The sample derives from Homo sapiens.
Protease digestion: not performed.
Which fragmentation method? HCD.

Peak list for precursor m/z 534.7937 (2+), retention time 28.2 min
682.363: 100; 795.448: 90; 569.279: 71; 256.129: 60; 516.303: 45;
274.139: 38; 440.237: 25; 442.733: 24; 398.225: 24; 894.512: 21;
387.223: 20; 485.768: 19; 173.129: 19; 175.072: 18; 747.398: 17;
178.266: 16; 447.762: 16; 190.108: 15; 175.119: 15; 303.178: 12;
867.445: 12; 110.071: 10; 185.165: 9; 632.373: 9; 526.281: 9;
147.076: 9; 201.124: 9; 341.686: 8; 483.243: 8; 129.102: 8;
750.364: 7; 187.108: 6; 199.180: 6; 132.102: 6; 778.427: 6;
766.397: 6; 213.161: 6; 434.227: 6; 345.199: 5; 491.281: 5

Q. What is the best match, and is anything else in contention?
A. SSVLIEHQR
Certainty: near certain, 99%

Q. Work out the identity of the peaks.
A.
| m/z | ion |
|---|---|
| 110.071 | immonium H |
| 147.076 | a2 |
| 175.072 | b2 |
| 175.119 | y1 |
| 185.165 | VL-CO internal |
| 187.108 | SV internal |
| 213.161 | VL internal |
| 256.129 | b3-H2O |
| 274.139 | b3 |
| 303.178 | y2 |
| 341.686 | y5^2+ |
| 387.223 | b4 |
| 398.225 | y6^2+ |
| 440.237 | y3 |
| 447.762 | y7^2+ |
| 491.281 | y8^2+ |
| 526.281 | prec-NH3^2+ |
| 569.279 | y4 |
| 682.363 | y5 |
| 778.427 | y6-NH3 |
| 795.448 | y6 |
| 894.512 | y7 |